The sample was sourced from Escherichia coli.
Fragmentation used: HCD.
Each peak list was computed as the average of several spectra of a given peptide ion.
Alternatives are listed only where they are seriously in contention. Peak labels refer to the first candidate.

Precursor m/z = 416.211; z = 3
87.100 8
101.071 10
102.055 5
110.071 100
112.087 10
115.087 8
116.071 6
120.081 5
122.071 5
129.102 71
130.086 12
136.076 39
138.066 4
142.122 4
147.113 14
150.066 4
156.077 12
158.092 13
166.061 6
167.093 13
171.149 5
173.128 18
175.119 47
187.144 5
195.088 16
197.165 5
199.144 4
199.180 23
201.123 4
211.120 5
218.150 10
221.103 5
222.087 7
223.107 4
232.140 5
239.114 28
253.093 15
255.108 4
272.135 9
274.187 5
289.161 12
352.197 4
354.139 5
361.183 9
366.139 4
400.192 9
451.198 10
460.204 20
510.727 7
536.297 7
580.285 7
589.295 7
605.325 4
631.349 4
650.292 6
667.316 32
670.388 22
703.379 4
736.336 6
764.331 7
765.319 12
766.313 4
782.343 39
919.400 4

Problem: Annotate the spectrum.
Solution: 175.12 -> y1 +R; 289.16 -> y2 +N; 580.29 -> y4 +YQ; 782.34 -> y6 +N[+0.9840]S; 919.40 -> y7 +H; 460.20 -> y7^2; 510.73 -> y8^2 +T; 158.09 -> y1-17; 272.14 -> y2-17; 400.19 -> y3-17; 764.33 -> y6-18; 765.32 -> y6-17; 451.20 -> y7-18^2; 199.18 -> a2; 211.12 -> internal TH-28; 221.10 -> internal TH-18; 239.11 -> internal TH; 253.09 -> internal HN[+0.9840]; 352.20 -> internal LTH; 354.14 -> internal THN[+0.9840]; 101.07 -> Q immonium; 110.07 -> H immonium; 112.09 -> R-17 immonium; 136.08 -> Y immonium; 766.31 -> y6-17 iso1

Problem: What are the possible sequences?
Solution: LLTHN[+0.9840]SYQNR (confidence 99%)

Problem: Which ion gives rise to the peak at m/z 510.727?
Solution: At m/z 510.727 the ion is y8^2, which denotes the last 8 residues (THNSYQNR), charge 2+.

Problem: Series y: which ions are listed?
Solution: y1, y2, y4, y6, y7 and y8.

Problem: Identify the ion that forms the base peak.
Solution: At m/z 110.071 the ion is H immonium, which denotes the immonium ion of histidine.